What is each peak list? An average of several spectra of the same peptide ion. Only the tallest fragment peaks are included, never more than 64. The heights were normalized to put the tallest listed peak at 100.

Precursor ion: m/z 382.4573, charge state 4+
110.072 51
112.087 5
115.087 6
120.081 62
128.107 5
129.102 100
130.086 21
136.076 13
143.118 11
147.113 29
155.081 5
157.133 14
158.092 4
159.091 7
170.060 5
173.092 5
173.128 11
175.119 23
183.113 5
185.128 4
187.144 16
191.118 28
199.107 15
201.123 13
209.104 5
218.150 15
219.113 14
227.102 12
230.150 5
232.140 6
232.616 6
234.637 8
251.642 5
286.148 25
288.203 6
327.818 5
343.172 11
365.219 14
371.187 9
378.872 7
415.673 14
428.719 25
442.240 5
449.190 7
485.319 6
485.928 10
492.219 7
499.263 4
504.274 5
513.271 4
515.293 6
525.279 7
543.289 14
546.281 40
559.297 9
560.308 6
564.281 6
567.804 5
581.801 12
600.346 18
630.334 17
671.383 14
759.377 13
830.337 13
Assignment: AN[Deamidated]RVTKPEAGHFAK
Match confidence: very high
Modified residues: deamidation on N2
Monoisotopic mass: 1525.8001 Da
Matched intensity: 67%
Backbone bonds with an ion: 12 of 13
Protein: Large ribosomal subunit protein uL3 (rplC, P60438)
Position in protein: 57-70
Peak assignments: 110.07: Imm-H | 112.09: Imm-R-NH3 | 120.08: Imm-F | 129.10: y1-H2O+ | 130.09: y1-NH3+ | 147.11: y1+ | 183.11: y3++ | 191.12: int(FA-CO) | 199.11: int(PE-CO) | 201.12: y2-NH3+ | 218.15: y2+ | 219.11: int(FA) | 227.10: int(PE) | 230.15: int(TK) | 251.64: y4++ | 286.15: y8+++ | 343.17: b3+ | 365.22: y3+ | 371.19: y7-H2O++ | 428.72: y8++ | 442.24: b4+ | 485.32: int(RVTK) | 485.93: y13+++ | 492.22: int(PEAGH) | 513.27: b10++ | 515.29: a5+ | 525.28: b5-H2O+ | 543.29: b5+ | 559.30: y5+ | 560.31: y5+ 13C | 581.80: b11++ | 630.33: y6+ | 671.38: b6+ | 759.38: y7+

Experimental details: Taxonomy: Escherichia coli. The peptide ions were fragmented by HCD.